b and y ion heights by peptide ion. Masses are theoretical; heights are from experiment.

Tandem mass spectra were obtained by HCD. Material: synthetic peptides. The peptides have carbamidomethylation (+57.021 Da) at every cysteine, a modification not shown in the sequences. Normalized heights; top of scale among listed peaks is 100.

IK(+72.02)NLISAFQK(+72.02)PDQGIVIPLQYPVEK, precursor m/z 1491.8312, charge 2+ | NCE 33
[276.155,6%] "y2"
[314.207,18%] "b2"
[375.224,2%] "y3"
[428.250,47%] "b3"
[472.277,59%] "y4"
[541.334,30%] "b4"
[635.340,21%] "y5"
[654.419,7%] "b5"
[741.451,3%] "b6"
[763.398,7%] "y6"
[812.488,3%] "b7"
[876.483,2%] "y7"
[959.556,4%] "b8"
[973.535,100%] "y8"
[1086.619,17%] "y9"
[1087.615,8%] "b9"
[1174.665,4%] "b20++"
[1185.688,7%] "y10"
[1287.731,8%] "b10"
[1355.793,4%] "y12"
[1695.932,17%] "y15"
[1897.043,4%] "b16"

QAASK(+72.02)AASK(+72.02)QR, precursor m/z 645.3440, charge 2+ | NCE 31
[175.119,25%] "y1"
[200.103,33%] "b2"
[271.140,23%] "b3"
[303.178,22%] "y2"
[315.166,3%] "b6++"
[331.185,4%] "y5++"
[358.172,6%] "b4"
[394.201,3%] "b8++"
[466.762,7%] "y7++"
[503.294,15%] "y3"
[510.278,6%] "y8++"
[545.796,1%] "y9++"
[558.288,8%] "b5"
[581.315,33%] "y10++"
[590.326,35%] "y4"
[629.325,8%] "b6"
[661.363,57%] "y5"
[700.362,2%] "b7"
[732.400,100%] "y6"
[787.394,2%] "b8"
[932.516,38%] "y7"
[1019.548,48%] "y8"
[1090.585,46%] "y9"
[1115.569,1%] "b10"
[1161.622,8%] "y10"

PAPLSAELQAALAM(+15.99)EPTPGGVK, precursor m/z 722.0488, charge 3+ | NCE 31
[147.113,95%] "y1"
[169.097,33%] "b2"
[246.181,14%] "y2"
[266.150,18%] "b3"
[303.203,6%] "y3"
[360.224,4%] "y4"
[379.234,11%] "b4"
[457.277,100%] "y5"
[466.231,23%] "y9++"
[466.266,12%] "b5"
[537.303,8%] "b6"
[558.325,9%] "y6"
[629.329,14%] "y13++"
[655.377,81%] "y7"
[666.346,37%] "b7"
[779.430,24%] "b8"
[784.420,32%] "y8"
[907.488,2%] "b9"
[931.455,21%] "y9"
[978.525,32%] "b10"
[1002.492,45%] "y10"
[1049.563,18%] "b11"
[1115.577,18%] "y11"
[1162.647,3%] "b12"
[1233.684,3%] "b13"
[1257.651,10%] "y13"
[1385.709,3%] "y14"
[1509.762,2%] "b15"

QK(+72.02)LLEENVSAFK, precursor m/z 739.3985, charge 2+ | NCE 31
[147.113,59%] "y1"
[294.181,66%] "y2"
[329.182,89%] "b2"
[333.184,2%] "y6++"
[365.218,34%] "y3"
[407.221,6%] "b6++"
[442.266,37%] "b3"
[452.250,72%] "y4"
[513.777,1%] "b8++"
[518.769,3%] "y9++"
[551.319,22%] "y5"
[555.350,7%] "b4"
[557.293,5%] "b9++"
[575.311,4%] "y10++"
[665.362,37%] "y6"
[675.369,3%] "y11++"
[684.393,3%] "b5"
[794.404,40%] "y7"
[813.435,4%] "b6"
[923.447,87%] "y8"
[927.478,8%] "b7"
[1036.531,100%] "y9"
[1113.579,1%] "b9"
[1149.615,82%] "y10"
[1184.616,1%] "b10"
[1349.731,4%] "y11"

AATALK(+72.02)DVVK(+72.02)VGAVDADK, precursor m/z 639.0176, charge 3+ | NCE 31
[143.081,9%] "b2"
[147.113,11%] "y1"
[244.129,14%] "b3"
[262.140,9%] "y2"
[274.140,3%] "y5++"
[315.166,10%] "b4"
[333.177,10%] "y3"
[387.703,5%] "y8++"
[421.735,1%] "b8++"
[428.250,12%] "b5"
[448.204,23%] "y4"
[487.761,4%] "y9++"
[537.295,7%] "y10++"
[547.272,14%] "y5"
[618.309,18%] "y6"
[620.861,1%] "b11++"
[628.366,16%] "b6"
[644.343,1%] "y12++"
[649.372,2%] "b12++"
[675.331,100%] "y7"
[743.393,17%] "b7"
[744.401,7%] "y13++"
[774.399,61%] "y8"
[827.457,1%] "b16++"
[842.462,21%] "b8"
[922.504,11%] "y17++"
[941.530,16%] "b9"
[974.515,21%] "y9"
[1073.584,4%] "y10"
[1141.646,2%] "b10"
[1172.652,1%] "y11"
[1287.679,1%] "y12"
[1487.795,1%] "y13"

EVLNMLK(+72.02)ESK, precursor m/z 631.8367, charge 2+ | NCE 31
[147.113,35%] "y1"
[229.118,100%] "b2"
[234.145,46%] "y2"
[342.202,23%] "b3"
[363.187,30%] "y3"
[404.218,9%] "y6++"
[456.245,3%] "b4"
[515.268,1%] "b8++"
[517.781,2%] "y8++"
[563.304,86%] "y4"
[587.286,4%] "b5"
[676.388,64%] "y5"
[700.370,25%] "b6"
[807.428,64%] "y6"
[921.471,80%] "y7"
[1034.555,76%] "y8"
[1133.623,1%] "y9"

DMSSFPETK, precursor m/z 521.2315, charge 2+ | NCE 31
[147.113,49%] "y1"
[247.075,27%] "b2"
[248.160,28%] "y2"
[311.166,5%] "y5++"
[334.107,14%] "b3"
[377.203,3%] "y3"
[474.256,96%] "y4"
[568.207,3%] "b5"
[621.324,25%] "y5"
[665.260,4%] "b6"
[708.356,40%] "y6"
[795.388,100%] "y7"
[926.429,10%] "y8"